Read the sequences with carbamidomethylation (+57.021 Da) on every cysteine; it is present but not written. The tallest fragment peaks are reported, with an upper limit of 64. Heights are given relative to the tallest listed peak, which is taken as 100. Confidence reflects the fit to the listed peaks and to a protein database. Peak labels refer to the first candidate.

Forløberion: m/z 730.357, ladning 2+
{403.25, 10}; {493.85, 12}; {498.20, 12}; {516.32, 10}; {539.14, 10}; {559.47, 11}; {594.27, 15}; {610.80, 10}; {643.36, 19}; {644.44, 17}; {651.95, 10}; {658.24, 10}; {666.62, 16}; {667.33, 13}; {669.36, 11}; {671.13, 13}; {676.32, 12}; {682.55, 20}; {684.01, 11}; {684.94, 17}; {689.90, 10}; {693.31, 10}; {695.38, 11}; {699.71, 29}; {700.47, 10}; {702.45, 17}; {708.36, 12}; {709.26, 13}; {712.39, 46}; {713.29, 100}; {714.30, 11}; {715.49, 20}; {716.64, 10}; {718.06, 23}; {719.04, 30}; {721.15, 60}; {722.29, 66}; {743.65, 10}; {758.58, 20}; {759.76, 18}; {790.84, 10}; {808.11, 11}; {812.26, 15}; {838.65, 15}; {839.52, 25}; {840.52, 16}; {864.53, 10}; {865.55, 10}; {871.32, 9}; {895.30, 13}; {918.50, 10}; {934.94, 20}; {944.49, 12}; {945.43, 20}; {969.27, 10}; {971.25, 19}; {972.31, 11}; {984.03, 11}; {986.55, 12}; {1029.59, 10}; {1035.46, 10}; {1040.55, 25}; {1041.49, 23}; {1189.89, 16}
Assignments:
* 643.36 = y6+
* 758.58 = y7+
* 944.49 = y8+
* 516.32 = b5+
* 702.45 = b6+
* 498.20 = b5-H2O+
* 721.15 = prec-H2O++
* 722.29 = prec-NH3++
Call: EAADEWDAQLLAK (prob. 90%)
Elemental formula: C64H98N16O23
Calculated mass: 1458.6991 Da
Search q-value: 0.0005
Protein: Allene oxide synthase (KP509_07G099700, A0A8T2UHV9)
Neutral mass: 1458.699 Da
Stretches of unproven order: E1-E5, A8-K13

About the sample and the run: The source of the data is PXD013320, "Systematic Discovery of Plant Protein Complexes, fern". The analysed material came from Ceratopteris richardii. The sample: run type: fraction series; material: frond extract; extract: native extract, size exclusion chromatography. Enzyme: trypsin. The mass spectrometer used for acquisition was Orbitrap Fusion. Fragment tolerance: 0.5 m/z.